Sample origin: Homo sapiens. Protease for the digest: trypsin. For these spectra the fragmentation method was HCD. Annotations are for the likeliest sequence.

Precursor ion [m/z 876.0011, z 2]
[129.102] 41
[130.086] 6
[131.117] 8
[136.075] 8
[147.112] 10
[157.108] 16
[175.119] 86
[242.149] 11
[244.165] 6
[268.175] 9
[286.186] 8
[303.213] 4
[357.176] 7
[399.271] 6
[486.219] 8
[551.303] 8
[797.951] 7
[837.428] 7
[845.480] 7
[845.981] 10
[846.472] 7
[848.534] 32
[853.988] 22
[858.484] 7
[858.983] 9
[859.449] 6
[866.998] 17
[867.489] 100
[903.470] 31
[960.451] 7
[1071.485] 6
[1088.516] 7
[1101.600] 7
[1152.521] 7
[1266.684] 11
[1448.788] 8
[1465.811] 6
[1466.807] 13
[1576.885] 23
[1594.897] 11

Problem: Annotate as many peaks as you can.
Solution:
mz,ion
175.12,y1
303.21,y2
848.53,y7
1266.68,y11
1466.81,y13
1594.90,y14
797.95,y14(2+)
903.47,b8
1101.60,b10
551.30,b10(2+)
1448.79,b13
1576.89,b14
157.11,y1-18
286.19,y2-17
399.27,y3-17
268.18,b2-17
867.00,parent-18(2+)
867.49,parent-17(2+)
136.08,imm Y

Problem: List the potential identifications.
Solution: {"RKTVTAMDVVYALKR": 0.99}

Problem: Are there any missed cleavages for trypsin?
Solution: Missed cleavages: 3; C-terminal to R1, K2 and K14.